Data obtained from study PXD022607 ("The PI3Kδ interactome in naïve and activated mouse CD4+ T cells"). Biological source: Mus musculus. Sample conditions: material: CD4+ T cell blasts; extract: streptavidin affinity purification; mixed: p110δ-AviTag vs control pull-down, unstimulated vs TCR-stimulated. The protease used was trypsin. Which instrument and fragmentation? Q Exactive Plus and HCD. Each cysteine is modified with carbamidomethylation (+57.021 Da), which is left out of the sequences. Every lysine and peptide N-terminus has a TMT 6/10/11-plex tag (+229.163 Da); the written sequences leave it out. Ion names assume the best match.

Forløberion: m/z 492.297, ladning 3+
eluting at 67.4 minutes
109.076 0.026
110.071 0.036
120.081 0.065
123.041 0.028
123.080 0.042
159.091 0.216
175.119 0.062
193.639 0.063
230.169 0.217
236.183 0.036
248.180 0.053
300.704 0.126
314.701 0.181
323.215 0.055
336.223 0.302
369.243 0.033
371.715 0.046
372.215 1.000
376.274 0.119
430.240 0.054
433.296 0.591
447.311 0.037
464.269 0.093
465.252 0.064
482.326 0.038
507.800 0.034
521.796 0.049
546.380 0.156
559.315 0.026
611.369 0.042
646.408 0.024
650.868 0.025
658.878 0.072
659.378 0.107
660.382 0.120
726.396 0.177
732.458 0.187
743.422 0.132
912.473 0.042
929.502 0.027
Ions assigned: y1 = 376.274; y2 = 433.296; y3 = 546.380; y4 = 732.458; b1(2+) = 193.639; b3(2+) = 314.701; b4 = 743.422; b4(2+) = 372.215; b5 = 929.502; b5(2+) = 465.252; b6(2+) = 521.796; b2-NH3 = 482.326; b3-NH3 = 611.369; b4-NH3 = 726.396; b5-NH3 = 912.473; immonium W = 159.091; whole tag = 230.169
Candidates, best first: {"RLEDWLGK": "99%"}
Modified residues: only the fixed ones
Elemental formula: C62[13C]8H113N15[15N]2O17
Intensity explained: 69%
Bond coverage: 6 of 7
Species: Mus musculus
Measured neutral mass: 1473.869 Da
Order taken from the database: L2-E3